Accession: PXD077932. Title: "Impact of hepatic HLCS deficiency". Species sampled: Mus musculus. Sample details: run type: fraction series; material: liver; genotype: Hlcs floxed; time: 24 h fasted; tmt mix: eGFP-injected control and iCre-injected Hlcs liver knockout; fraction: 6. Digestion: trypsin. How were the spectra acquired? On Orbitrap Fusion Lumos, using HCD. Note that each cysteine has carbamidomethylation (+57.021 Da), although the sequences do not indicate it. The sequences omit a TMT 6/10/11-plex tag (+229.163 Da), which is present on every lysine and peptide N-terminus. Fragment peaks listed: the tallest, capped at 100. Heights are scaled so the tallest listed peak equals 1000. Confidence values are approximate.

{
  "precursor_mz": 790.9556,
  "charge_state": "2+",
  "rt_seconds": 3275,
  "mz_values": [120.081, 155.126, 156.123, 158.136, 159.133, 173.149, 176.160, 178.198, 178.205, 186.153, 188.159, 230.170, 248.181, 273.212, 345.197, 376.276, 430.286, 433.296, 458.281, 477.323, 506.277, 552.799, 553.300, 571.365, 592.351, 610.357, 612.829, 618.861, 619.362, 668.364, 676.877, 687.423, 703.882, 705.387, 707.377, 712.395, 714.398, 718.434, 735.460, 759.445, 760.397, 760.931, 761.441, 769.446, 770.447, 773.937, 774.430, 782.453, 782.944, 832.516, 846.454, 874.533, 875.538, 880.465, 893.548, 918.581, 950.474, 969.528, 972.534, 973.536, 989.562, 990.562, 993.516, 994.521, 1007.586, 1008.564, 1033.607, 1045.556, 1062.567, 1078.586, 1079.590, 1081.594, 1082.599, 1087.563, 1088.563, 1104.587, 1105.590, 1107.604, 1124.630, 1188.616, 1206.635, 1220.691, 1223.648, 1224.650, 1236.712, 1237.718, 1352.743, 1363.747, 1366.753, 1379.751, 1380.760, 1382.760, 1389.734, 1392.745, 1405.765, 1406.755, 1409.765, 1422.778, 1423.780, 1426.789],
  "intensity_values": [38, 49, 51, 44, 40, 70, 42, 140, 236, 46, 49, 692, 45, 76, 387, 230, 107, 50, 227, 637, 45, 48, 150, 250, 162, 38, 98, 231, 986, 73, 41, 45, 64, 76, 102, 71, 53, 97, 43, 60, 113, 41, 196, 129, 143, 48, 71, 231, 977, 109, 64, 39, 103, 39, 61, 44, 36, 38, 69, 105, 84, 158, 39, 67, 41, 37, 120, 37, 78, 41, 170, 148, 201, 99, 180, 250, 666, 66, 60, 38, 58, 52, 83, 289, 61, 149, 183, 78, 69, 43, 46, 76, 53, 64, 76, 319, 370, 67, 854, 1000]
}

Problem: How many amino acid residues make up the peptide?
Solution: The peptide is 9 residues long.

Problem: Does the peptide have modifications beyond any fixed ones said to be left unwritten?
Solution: No.

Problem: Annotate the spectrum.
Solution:
120.081 → imm. F
230.170 → cleaved tag
345.197 → b1
376.276 → y1
430.286 → a2
458.281 → b2
477.323 → y2
552.799 → b7²⁺
571.365 → b3
592.351 → y3
618.861 → y8²⁺
707.377 → y4
718.434 → b4
846.454 → y5-NH3
874.533 → b5
972.534 → b6-NH3
989.562 → b6
993.516 → y6-NH3
1087.563 → b7-NH3
1104.587 → b7
1188.616 → b8-NH3
1236.712 → y8

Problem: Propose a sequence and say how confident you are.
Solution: DLLFRDDTK
P(correct): 99%

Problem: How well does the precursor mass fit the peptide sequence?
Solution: The m/z calculates to 790.9561, so the error is -0.6 ppm.

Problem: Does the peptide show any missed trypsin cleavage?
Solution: Missed after R5; count 1.

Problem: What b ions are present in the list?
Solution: b1, b2, b3, b4, b5, b6 and b7.

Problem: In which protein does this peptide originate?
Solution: Serotransferrin (Tf, Q921I1), residues 646 to 654 (other genes whose proteins hold it: 1).